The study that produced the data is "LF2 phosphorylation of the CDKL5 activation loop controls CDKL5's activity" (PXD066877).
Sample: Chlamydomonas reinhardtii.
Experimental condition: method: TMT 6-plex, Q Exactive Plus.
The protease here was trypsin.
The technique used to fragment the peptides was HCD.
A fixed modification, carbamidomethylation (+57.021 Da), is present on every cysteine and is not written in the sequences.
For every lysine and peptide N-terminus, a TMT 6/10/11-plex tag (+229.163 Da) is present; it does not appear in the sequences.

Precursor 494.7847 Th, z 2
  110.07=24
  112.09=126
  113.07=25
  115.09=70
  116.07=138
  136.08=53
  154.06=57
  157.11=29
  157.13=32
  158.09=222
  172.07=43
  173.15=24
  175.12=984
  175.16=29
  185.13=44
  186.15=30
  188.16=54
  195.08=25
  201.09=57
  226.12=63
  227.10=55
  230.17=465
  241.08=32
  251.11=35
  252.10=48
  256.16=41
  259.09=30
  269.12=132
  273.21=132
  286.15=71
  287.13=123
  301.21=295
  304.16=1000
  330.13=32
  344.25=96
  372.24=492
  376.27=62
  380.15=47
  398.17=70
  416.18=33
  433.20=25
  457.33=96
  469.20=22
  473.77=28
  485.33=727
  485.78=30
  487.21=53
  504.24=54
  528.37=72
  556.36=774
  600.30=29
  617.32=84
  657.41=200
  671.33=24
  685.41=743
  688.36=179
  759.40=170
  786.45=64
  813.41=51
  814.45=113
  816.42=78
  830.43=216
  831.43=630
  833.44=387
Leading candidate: AALAEER
Est. probability: 99%
Also possible: none
Molecular formula: C39[13C]4H74N11[15N]O14; Calculated mass: 987.5552 Da; Explained intensity: 74%; Bond coverage: 6 of 6; Species: Chlamydomonas reinhardtii; Measured neutral mass: 987.555 Da
Ion assignments: y1 at 175.12, y2 at 304.16, y3 at 433.20, y4 at 504.24, y5 at 617.32, y6 at 688.36, b1 at 301.21, b2 at 372.24, b3 at 485.33, b4 at 556.36, b5 at 685.41, b6 at 814.45, y1-H2O at 157.11, y1-NH3 at 158.09, y2-H2O at 286.15, y2-NH3 at 287.13, y3-NH3 at 416.18, y4-NH3 at 487.21, y5-NH3 at 600.30, y6-NH3 at 671.33, a1 at 273.21, a2 at 344.25, a3 at 457.33, a4 at 528.37, a5 at 657.41, a6 at 786.45, p-H2O^2 at 485.78, int. AL-CO at 157.13, int. AL at 185.13, int. AE at 201.09, int. EE-H2O at 241.08, int. ALA at 256.16, int. EE at 259.09, int. AEE at 330.13, Imm-R-NH3 at 112.09, tag ion at 230.17